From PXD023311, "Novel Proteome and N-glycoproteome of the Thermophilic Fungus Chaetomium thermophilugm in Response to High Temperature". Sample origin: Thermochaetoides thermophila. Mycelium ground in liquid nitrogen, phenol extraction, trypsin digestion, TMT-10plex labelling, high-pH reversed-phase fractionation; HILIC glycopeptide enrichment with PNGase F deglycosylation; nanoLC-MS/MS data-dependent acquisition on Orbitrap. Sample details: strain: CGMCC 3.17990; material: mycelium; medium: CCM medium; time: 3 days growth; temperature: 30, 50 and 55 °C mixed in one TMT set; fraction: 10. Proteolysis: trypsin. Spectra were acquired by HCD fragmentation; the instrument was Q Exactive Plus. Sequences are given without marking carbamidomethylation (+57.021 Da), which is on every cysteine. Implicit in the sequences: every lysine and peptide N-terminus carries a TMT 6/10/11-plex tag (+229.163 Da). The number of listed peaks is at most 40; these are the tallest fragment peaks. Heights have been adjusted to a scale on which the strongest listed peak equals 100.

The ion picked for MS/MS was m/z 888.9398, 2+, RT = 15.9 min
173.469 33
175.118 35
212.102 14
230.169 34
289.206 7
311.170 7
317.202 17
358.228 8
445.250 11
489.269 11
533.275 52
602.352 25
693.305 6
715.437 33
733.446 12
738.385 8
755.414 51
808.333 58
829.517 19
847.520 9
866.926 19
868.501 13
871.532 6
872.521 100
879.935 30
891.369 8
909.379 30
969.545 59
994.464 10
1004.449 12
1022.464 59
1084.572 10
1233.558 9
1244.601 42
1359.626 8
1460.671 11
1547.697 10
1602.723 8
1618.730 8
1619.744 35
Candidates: {"STDCDTLPNVGAAAR": "confident"}
PTMs: only the fixed ones
Chemical formula: C69[13C]4H122N21[15N]O27S
Calculated mass: 1775.8675 Da
Matched intensity: 63%
Backbone bonds with an ion: 10 of 14
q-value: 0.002
Source protein: Probable beta-glucosidase btgE (CTHT_0059730, G0SEU4)
Protein positions: 329-343
Species: Chaetomium thermophilum
Precursor neutral mass: 1775.865 Da
Peptide ends: one end was not made by the enzyme
Peak annotations: y1 (175.118), int PN (212.102), whole tag (230.169), a1 (289.206), int PNV (311.170), b1 (317.202), y5 (445.250), b3 (533.275), b4 (693.305), y8-NH3 (738.385), y8 (755.414), b5 (808.333), y9 (868.501), p-H2O^2+ (879.935), b6-H2O (891.369), b6 (909.379), y10 (969.545), a7 (994.464), b7-H2O (1004.449), b7 (1022.464), y11 (1084.572), b9 (1233.558), y12 (1244.601), y13 (1359.626)